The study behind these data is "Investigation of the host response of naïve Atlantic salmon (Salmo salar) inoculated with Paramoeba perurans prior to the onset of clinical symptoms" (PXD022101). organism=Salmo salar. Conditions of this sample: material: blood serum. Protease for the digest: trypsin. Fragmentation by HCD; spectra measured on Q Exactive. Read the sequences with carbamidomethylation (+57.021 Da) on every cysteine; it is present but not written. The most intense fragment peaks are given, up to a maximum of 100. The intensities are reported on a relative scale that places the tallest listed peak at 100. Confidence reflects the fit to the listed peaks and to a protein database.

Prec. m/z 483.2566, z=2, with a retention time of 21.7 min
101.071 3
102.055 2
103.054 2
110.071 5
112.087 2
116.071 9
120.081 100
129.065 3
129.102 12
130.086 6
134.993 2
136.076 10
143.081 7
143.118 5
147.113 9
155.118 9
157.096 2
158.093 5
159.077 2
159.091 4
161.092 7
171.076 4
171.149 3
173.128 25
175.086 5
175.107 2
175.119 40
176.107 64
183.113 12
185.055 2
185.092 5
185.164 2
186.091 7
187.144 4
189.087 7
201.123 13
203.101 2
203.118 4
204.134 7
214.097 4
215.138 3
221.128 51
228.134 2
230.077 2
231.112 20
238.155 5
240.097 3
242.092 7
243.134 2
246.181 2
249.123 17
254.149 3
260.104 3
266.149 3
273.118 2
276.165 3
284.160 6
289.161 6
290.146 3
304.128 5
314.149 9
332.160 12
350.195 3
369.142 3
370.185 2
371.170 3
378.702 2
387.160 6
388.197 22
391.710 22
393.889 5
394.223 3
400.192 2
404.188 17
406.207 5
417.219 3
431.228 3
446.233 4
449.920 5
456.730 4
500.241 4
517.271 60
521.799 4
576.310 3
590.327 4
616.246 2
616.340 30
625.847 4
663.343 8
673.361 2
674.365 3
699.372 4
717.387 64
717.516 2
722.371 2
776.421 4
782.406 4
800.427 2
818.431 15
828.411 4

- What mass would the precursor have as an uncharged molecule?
  It is 964.499 Da, since (m/z − 1.00728) × 2 gives that value.

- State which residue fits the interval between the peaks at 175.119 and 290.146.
  The gap equals 115.027 and corresponds to aspartate (D), which has a residue mass of 115.027.

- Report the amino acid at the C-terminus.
  Arginine, written R.

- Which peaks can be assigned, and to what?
  y1 at 175.119 | y2 at 290.146 | y3 at 404.188 | y4 at 517.271 | y5 at 616.340 | y6 at 717.387 | y7 at 818.431 | b2 at 249.123 | y1-17 at 158.093 | y2-17 at 273.118 | y3-17 at 387.160 | y4-17 at 500.241 | y6-18 at 699.372 | y6-18^2+ at 350.195 | y7-18 at 800.427 | b2-18 at 231.112 | b3-18 at 332.160 | b4-18 at 431.228 | a2 at 221.128 | TV-28 internal at 173.128 | TT-28 internal at 175.107 | TV-18 internal at 183.113 | TT-18 internal at 185.092 | TV internal at 201.123 | TT internal at 203.101 | LN internal at 228.134 | ND internal at 230.077 | imm(R-17) at 112.087 | imm(F) at 120.081

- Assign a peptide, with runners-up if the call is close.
  FTTVLNDR [0.99]

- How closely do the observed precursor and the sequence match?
  m/z calculated: 483.2562. Resulting error: +0.9 ppm.